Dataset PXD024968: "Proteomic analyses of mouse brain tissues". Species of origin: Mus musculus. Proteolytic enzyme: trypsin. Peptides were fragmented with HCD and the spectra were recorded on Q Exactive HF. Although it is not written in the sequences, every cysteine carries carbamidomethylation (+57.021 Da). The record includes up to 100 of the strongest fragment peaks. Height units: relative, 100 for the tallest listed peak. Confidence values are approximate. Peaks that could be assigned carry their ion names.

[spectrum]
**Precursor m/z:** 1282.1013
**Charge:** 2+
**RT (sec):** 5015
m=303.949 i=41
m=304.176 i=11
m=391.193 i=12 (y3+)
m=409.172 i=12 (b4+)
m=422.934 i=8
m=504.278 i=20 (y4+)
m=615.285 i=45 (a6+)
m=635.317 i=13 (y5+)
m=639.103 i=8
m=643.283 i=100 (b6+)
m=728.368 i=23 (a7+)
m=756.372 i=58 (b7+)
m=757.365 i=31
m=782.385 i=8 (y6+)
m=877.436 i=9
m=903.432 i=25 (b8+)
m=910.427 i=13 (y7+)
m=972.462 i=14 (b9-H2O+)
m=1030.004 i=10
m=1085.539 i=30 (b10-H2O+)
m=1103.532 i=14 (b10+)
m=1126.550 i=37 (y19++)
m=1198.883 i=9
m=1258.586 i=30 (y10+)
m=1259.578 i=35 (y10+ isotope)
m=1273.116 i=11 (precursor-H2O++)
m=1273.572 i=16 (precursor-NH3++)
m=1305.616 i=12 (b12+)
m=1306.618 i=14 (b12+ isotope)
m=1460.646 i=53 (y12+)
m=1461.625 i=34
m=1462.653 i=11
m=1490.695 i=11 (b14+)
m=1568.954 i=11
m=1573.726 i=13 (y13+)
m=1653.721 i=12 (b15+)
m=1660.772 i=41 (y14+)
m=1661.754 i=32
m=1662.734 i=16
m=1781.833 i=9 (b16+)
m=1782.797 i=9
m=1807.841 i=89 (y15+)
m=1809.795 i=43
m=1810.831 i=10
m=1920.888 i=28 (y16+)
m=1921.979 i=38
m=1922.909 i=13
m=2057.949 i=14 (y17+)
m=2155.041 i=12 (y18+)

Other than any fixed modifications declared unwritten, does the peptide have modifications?
Yes, report cyclisation to pyroglutamate on the N-terminus.

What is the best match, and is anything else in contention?
[Gln->pyro-Glu]-QEAPPHIFSISDNAYQFMLTDR
Estimated probability: 0.99

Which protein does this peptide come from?
Myosin-2 (Myh2, G3UW82), residues 149 to 170; it is shared, with other genes numbering 5.